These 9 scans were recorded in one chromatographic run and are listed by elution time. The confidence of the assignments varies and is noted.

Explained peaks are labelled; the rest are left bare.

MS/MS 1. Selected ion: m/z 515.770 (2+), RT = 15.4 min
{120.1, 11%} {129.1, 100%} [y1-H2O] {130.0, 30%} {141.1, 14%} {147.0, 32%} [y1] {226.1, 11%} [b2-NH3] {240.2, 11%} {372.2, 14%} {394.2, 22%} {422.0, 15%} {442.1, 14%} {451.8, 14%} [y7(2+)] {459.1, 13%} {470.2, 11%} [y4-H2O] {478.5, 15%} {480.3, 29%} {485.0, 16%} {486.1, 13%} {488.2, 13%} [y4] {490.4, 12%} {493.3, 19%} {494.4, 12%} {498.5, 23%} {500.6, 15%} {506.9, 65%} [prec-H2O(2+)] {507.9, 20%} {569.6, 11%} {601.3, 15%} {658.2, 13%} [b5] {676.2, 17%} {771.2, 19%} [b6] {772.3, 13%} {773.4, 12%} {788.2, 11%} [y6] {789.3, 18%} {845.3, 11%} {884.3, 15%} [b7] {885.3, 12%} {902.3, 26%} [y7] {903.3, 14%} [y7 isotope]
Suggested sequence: QNYHDILK - 0.85; or KDYARYSK - 0.05
Calculated monoisotopic mass: 1029.5243 Da
Precursor neutral mass: 1029.525 Da
Stretches of unproven order: Y3-H4

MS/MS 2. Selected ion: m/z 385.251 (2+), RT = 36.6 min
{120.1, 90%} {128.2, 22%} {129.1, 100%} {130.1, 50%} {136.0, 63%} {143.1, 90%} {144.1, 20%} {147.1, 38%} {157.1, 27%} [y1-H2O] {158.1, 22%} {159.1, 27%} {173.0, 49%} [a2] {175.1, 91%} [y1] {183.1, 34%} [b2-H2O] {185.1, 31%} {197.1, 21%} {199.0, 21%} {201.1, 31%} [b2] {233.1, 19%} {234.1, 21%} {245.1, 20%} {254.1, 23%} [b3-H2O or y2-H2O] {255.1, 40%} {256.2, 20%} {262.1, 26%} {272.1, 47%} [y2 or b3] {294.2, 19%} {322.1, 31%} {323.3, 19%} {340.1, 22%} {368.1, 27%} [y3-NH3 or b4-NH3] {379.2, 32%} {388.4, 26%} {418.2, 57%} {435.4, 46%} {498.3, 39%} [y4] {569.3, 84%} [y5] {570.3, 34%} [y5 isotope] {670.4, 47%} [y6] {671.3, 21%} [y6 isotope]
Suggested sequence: VTALIPR - 0.85
Calculated monoisotopic mass: 768.4858 Da
Precursor neutral mass: 768.487 Da
Stretches of unproven order: L4-P6

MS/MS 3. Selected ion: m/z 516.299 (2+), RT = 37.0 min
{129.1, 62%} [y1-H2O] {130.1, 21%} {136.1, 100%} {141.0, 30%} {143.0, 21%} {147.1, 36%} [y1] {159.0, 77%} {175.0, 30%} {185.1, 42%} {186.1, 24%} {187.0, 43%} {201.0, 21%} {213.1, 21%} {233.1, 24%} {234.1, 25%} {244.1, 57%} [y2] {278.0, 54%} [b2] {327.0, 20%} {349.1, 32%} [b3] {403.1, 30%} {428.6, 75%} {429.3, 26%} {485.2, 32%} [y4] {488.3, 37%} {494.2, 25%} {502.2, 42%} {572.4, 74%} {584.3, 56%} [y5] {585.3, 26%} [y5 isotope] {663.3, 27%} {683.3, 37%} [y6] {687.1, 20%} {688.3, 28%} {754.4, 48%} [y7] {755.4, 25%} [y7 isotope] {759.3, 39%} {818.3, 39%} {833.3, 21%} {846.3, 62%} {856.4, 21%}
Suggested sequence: YNAVVIQPK - 0.95
Calculated monoisotopic mass: 1030.5811 Da
Precursor neutral mass: 1030.583 Da
Stretches of unproven order: Y1-N2, I6-Q7

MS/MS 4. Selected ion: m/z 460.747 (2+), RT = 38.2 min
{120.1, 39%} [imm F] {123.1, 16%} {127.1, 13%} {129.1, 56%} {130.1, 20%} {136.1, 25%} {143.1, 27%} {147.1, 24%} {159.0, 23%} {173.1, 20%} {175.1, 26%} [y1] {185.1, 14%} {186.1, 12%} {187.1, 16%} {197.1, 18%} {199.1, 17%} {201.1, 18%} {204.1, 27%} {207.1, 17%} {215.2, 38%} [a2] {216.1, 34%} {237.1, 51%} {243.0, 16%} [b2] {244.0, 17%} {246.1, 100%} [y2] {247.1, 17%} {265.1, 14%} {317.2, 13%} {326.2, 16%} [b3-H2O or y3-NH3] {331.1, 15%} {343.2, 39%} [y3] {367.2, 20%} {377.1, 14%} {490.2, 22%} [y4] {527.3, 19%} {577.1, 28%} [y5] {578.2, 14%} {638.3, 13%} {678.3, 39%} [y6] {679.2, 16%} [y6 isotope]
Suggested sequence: ELTSFPAR - 0.90
Calculated monoisotopic mass: 919.4763 Da
Precursor neutral mass: 919.479 Da
Stretches of unproven order: E1-L2

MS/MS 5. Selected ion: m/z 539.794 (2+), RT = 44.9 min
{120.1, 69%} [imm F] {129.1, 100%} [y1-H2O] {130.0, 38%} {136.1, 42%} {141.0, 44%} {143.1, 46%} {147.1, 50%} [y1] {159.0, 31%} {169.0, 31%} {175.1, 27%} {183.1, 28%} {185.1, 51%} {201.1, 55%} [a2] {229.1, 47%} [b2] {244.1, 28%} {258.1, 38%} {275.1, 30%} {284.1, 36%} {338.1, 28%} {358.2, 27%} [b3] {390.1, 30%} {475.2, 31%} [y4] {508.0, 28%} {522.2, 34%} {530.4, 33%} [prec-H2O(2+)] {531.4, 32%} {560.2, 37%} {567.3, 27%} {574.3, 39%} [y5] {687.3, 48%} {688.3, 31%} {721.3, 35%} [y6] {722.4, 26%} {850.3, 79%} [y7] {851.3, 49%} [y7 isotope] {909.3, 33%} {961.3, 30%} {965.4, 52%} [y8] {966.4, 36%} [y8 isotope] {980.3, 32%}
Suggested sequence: LDEFVQTVK - 0.98
Calculated monoisotopic mass: 1077.5706 Da
Precursor neutral mass: 1077.573 Da
Stretches of unproven order: Q6-V8

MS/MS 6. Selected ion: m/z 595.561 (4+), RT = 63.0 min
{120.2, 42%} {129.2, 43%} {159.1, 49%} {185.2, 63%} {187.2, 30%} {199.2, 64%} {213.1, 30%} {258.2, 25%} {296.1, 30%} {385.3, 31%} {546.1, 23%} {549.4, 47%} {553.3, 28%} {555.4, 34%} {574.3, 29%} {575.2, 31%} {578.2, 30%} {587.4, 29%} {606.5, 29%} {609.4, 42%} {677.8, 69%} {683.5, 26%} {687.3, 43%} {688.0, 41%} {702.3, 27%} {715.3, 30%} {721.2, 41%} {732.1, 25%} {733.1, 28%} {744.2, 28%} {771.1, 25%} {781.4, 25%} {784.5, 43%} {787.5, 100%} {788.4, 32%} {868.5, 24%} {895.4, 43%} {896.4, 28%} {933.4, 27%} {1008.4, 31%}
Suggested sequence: none found
Precursor neutral mass: 2378.215 Da

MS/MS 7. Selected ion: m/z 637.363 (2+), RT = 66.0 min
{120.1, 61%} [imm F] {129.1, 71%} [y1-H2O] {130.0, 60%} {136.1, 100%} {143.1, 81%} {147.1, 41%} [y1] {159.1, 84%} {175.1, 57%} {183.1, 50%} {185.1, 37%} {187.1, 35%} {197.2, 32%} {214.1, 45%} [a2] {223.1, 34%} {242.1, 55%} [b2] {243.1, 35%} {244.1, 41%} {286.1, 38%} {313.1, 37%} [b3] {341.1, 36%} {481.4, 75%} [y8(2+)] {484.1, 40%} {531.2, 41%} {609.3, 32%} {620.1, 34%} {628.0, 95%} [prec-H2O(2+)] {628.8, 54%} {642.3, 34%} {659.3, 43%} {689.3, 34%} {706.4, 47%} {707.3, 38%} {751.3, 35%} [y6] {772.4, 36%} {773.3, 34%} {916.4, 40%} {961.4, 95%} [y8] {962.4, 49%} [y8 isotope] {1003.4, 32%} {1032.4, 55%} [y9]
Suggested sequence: QLAPIQDFTIK - 0.35
Precursor neutral mass: 1272.711 Da

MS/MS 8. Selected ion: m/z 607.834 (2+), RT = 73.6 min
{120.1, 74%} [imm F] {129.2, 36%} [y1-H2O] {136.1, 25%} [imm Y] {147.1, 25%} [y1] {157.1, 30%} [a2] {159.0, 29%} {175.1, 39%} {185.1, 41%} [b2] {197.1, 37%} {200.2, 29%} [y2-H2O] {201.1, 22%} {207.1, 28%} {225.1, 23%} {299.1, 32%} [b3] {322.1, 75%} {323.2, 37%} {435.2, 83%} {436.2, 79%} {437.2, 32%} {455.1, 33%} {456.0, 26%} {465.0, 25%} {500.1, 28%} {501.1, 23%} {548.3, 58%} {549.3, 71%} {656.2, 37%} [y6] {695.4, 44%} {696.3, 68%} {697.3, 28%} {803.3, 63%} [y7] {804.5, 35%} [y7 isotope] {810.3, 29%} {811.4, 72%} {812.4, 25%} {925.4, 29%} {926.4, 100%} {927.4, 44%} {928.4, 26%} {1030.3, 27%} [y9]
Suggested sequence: LANLFYFAGAK - 0.90
Calculated monoisotopic mass: 1213.6495 Da
Precursor neutral mass: 1213.653 Da
Stretches of unproven order: L1-A2, Y6-A10

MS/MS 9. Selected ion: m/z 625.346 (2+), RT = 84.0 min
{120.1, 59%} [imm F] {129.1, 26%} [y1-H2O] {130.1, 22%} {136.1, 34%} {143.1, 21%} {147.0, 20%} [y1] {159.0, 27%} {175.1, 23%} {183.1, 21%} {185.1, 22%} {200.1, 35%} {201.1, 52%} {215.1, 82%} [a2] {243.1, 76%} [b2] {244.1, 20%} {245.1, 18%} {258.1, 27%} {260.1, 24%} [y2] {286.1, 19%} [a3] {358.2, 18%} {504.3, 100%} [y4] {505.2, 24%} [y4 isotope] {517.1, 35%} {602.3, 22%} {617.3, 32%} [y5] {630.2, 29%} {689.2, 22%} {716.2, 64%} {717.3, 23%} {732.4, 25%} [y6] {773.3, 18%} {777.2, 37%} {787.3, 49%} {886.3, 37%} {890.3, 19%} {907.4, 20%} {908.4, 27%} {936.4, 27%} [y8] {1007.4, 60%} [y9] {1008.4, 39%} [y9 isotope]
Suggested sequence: IEAGFDIPFLK - 0.98
Calculated monoisotopic mass: 1248.6754 Da
Precursor neutral mass: 1248.677 Da
Stretches of unproven order: I1-E2, G4-F5, P8-F9

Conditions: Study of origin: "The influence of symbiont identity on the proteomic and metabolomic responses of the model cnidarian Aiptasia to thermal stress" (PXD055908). The sample analysed here came from Exaiptasia diaphana. Host fraction separated from symbionts by centrifugation, freeze-dried; proteins from metabolite-extraction pellet by filter-aided prep (SDC, reduction, alkylation, trypsin), C18 desalting; nanoLC C18 gradient, Orbitrap Fusion Lumos DDA top-20 HCD, ion-trap MS2. Experimental condition: material: host tissue fraction (symbionts removed). Peptides were generated by digestion with trypsin. Instrument and fragmentation method: Orbitrap Fusion Lumos, HCD. The fragment scans are low resolution (about ±0.5 m/z).